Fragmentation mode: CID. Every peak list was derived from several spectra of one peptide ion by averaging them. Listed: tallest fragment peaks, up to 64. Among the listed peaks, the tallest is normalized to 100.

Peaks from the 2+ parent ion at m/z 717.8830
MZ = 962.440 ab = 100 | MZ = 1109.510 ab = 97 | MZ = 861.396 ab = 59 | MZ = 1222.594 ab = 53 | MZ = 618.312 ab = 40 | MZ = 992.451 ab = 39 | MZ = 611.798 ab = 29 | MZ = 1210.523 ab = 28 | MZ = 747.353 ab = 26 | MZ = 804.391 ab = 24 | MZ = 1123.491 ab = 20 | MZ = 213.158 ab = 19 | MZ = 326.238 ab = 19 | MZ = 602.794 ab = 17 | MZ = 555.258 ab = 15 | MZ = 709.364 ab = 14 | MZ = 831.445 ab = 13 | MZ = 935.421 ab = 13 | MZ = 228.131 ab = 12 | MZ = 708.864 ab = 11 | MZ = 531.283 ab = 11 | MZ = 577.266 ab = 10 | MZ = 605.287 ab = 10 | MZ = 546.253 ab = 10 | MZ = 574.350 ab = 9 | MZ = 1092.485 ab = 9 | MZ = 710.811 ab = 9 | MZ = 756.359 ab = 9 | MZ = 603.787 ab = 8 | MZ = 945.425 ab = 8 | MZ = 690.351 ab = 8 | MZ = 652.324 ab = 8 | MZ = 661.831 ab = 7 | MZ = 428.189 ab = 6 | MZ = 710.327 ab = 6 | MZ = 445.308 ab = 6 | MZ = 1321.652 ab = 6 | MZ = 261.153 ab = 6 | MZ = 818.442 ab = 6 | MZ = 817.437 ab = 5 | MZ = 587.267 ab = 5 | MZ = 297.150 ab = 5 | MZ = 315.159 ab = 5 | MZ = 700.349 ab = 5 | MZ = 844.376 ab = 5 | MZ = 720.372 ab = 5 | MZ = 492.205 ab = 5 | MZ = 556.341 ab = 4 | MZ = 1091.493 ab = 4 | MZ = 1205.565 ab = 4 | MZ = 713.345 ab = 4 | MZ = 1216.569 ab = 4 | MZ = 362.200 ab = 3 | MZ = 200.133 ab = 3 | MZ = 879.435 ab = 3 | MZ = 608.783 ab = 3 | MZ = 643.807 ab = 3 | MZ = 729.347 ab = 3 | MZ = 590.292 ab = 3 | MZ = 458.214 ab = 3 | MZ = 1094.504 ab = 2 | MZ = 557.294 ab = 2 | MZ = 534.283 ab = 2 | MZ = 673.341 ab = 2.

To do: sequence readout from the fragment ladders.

The precursor, m/z 717.8830 with charge state 2+, has neutral mass 1433.751 Da.

y ions in order from the C-terminus, measured from water plus a proton (19.018):
y? 531.283: +512.265 = a gap, not read here
y? 618.312: +87.029 = S
y? 747.353: +129.041 = E
y? 861.396: +114.043 = N
y? 962.440: +101.044 = T
y? 1109.510: +147.070 = F
y? 1222.594: +113.084 = L/I
y? 1321.652: +99.058 = V
What is left from the last y ion to MH+: 113.11 = L/I

b ladder, starting at 1.007 for a proton, read from the N-terminus:
b2 213.158: +212.151 = a mass that would fit L/I + V
b3 326.238: +113.080 = L/I
b5 574.350: +248.112 = a mass that would fit F + T
b7 817.437: +243.087 = a mass that would fit D + Q, or E + N, or G + W

Result: LVLFTNES[gap 512.265], incomplete where a mass is shown. I and L are not distinguished.

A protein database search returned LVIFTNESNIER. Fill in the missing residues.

Gap 512.265 -> NIER (512.271)
Calculated mass 1433.751 Da; observed 1433.751 Da.

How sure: 99%
Peaks accounted for: 200.133 internal NI-CO; 213.158 b2; 228.131 internal NI; 261.153 internal IF; 297.150 internal SNI-H2O; 315.159 internal SNI; 326.238 b3; 362.200 internal IFT; 492.205 internal FTNE; 531.283 y4; 546.253 y9-H2O++; 555.258 y9++; 556.341 b5-H2O; 574.350 b5; 602.794 y10-H2O++; 611.798 y10++; 618.312 y5; 652.324 y11-H2O++; 708.864 p-H2O++; 709.364 p-NH3++; 729.347 y6-H2O; 747.353 y6; 817.437 b7; 818.442 b7 iso1; 844.376 y7-NH3; 861.396 y7; 945.425 y8-NH3; 962.440 y8; 1091.493 y9-H2O; 1092.485 y9-NH3; 1109.510 y9; 1205.565 y10-NH3; 1222.594 y10; 1321.652 y11